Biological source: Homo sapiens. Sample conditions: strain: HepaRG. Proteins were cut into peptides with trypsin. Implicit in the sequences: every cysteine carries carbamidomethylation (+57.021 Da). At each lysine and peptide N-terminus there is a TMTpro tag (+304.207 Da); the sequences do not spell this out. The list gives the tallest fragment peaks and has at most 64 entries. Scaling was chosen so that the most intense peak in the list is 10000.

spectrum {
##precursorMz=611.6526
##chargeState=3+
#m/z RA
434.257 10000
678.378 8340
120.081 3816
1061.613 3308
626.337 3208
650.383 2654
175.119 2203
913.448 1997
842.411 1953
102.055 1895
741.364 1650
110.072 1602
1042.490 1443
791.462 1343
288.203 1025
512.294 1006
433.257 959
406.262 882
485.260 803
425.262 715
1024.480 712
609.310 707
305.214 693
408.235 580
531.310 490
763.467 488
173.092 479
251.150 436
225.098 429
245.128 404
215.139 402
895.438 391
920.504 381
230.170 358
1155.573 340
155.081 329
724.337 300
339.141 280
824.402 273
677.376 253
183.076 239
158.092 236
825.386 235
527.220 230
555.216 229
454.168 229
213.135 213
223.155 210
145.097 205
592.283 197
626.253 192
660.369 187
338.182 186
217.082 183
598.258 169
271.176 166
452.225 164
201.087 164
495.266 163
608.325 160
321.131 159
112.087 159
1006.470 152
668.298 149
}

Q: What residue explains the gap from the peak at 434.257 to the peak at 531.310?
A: Gap 97.053: proline (P), residue mass 97.053.

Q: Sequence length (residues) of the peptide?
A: Peptide length = 13 residues.

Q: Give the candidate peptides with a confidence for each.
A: EPFLEATDNSHLR (high, 99%)

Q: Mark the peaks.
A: 175.119 [y1], 288.203 [y2], 425.262 [y3], 213.135 [y3²⁺], 512.294 [y4], 626.337 [y5], 741.364 [y6], 842.411 [y7], 913.448 [y8], 1042.490 [y9], 1155.573 [y10], 434.257 [b1], 531.310 [b2], 678.378 [b3], 791.462 [b4], 920.504 [b5], 158.092 [y1-NH3], 271.176 [y2-NH3], 408.235 [y3-NH3], 495.266 [y4-NH3], 608.325 [y5-H2O], 609.310 [y5-NH3], 724.337 [y6-NH3], 824.402 [y7-H2O], 825.386 [y7-NH3], 895.438 [y8-H2O], 1024.480 [y9-H2O], 660.369 [b3-H2O], 406.262 [a1], 650.383 [a3], 763.467 [a4], 145.097 [internal AT-CO], 155.081 [internal AT-H2O], 173.092 [internal AT], 183.076 [internal EA-H2O], 201.087 [internal EA], 217.082 [internal TD], 223.155 [internal HL-CO], 225.098 [internal SH], 245.128 [internal PF], 251.150 [internal HL], 321.131 [internal NSH-H2O], 338.182 [internal SHL], 339.141 [internal NSH], 452.225 [internal NSHL], 454.168 [internal DNSH], 102.055 [immonium E], 110.072 [immonium H], 112.087 [immonium R-NH3], 120.081 [immonium F], 305.214 [intact tag]